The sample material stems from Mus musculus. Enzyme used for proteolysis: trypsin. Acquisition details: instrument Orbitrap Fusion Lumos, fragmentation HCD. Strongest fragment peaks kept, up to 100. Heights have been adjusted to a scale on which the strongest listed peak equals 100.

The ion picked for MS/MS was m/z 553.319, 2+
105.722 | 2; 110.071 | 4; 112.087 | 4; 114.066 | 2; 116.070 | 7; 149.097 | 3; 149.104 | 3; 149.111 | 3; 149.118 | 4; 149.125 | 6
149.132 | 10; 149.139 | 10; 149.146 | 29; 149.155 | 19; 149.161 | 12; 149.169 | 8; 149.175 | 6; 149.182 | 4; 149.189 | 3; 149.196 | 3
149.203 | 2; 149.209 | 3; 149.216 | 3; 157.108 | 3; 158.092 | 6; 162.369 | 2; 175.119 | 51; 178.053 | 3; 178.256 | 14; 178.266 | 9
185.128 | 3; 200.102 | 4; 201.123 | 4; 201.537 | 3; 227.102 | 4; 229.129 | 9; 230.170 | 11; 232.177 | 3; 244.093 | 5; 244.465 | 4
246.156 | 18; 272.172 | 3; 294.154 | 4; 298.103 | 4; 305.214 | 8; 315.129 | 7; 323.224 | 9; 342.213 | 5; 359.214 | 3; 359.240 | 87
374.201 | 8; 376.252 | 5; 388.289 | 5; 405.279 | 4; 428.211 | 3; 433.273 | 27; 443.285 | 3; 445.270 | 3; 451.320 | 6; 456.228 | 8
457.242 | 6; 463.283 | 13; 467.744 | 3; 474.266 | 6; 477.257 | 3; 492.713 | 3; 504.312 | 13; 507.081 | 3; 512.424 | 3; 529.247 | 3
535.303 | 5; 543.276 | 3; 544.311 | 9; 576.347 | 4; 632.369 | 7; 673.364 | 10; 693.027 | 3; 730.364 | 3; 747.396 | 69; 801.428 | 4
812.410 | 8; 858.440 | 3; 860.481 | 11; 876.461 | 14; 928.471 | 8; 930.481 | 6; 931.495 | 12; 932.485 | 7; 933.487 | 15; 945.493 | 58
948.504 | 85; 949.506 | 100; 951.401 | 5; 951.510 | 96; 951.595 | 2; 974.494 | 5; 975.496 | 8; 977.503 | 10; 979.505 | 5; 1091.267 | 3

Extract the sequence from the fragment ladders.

A neutral mass of 1104.623 Da follows from the precursor at m/z 553.319 with charge 2+.

Reading from the C-terminal end, the y series starts at water plus a proton (19.018):
y1 175.119: +156.101 = R
y2 246.156: +71.037 = A
y3 359.240: +113.084 = L/I
y4 474.266: +115.026 = D
y6 673.364: +199.098 = a mass that would fit A + Q
Remaining mass between the last y ion and MH+: 432.27 = Q with the terminal +304.21

The b ladder begins at 1.007 (a proton) and is read from the N-terminus:
b1 433.273: +432.266 = Q with the terminal +304.21
b2 504.312: +71.039 = A
b3 632.369: +128.057 = Q
b4 747.396: +115.027 = D
b5 860.481: +113.085 = L/I
Delta mass, final b ion to full peptide (MH+ minus water): 227.14 = a mass that would fit A + R, or L/I + N, or Q + V

Peptide: [TMTpro]-QAQDLAR | calculated mass: 1104.621 Da. The masses do not tell L from I, so that choice is not read from the ladders.

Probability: 0.99
Fragment ions: y3 (359.240); b4 (747.396); y1 (175.119); b1 (433.273); y2 (246.156); b2 (504.312); b5 (860.481); y6 (673.364); y2-NH3 (229.129); prec-H2O²⁺ (544.311); whole tag (305.214); b3 (632.369); int. AQD (315.129); y1-NH3 (158.092); y4-NH3 (457.242); y4 (474.266); y3-NH3 (342.213); a1 (405.279); imm R-NH3 (112.087); int. AQDL (428.211); y1-H2O (157.108); b4-NH3 (730.364)